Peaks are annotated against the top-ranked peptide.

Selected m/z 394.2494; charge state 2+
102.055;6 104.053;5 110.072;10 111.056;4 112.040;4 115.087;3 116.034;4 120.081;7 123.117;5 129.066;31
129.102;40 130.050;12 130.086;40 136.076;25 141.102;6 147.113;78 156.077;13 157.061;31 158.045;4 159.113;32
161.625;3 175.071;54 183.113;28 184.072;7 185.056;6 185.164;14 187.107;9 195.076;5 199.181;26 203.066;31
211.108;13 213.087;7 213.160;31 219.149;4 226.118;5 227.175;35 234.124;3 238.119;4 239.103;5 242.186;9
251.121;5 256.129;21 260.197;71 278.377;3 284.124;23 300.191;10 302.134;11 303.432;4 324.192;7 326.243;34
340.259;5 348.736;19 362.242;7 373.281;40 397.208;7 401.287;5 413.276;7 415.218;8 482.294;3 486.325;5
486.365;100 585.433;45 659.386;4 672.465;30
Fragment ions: y1 +K 147.113 | y2 +I 260.197 | y3 +L 373.281 | y4 +L 486.365 | y5 +V 585.433 | y6 +S 672.465 | b2 +N[Deamidated]S 203.066 | b3 +V 302.134 | b4 +L 415.218 | y1-18 129.102 | y1-17 130.086 | y2-18 242.186 | b2-18 185.056 | b3-18 284.124 | b4-18 397.208 | a2 175.071 | internal-SV-28 159.113 | internal-VL-28 185.164 | internal-SV 187.107 | internal-LL-28 199.181 | internal-VL 213.160 | internal-LL 227.175 | internal-SVL 300.191 | internal-VLL 326.243 | internal-LLI 340.259 | internal-SVLL 413.276
Plausible peptides:
* N[Deamidated]SVLLIK: 0.99
Modifications: deamidation on N1
Calculated mass: 786.4851 Da
Mass error: -1.1 ppm
Matched intensity: 70%
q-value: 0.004

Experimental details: The sample was digested using trypsin. Measured on Q Exactive HF-X.